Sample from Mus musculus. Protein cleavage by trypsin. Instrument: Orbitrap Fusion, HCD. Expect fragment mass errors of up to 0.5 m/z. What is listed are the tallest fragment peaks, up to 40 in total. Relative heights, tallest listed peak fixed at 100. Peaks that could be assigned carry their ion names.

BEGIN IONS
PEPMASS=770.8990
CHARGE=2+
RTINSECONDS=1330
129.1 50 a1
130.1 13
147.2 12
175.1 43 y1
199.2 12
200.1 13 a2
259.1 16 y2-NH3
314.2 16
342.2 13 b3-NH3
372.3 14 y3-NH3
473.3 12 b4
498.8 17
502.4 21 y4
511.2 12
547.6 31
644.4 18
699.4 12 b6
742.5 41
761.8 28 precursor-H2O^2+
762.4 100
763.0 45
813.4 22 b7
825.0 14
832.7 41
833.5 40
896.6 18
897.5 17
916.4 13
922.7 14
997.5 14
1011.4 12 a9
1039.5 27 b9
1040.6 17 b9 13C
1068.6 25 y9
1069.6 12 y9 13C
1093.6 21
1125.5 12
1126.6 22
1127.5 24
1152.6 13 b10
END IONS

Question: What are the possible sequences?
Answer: RAMNPENPELITR, probability 99%

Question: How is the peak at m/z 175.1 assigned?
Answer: That's y1 at m/z 175.1, in other words the last residue (R), charge 1+.

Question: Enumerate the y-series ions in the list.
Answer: y1, y4 and y9.

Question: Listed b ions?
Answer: b4, b6, b7, b9 and b10.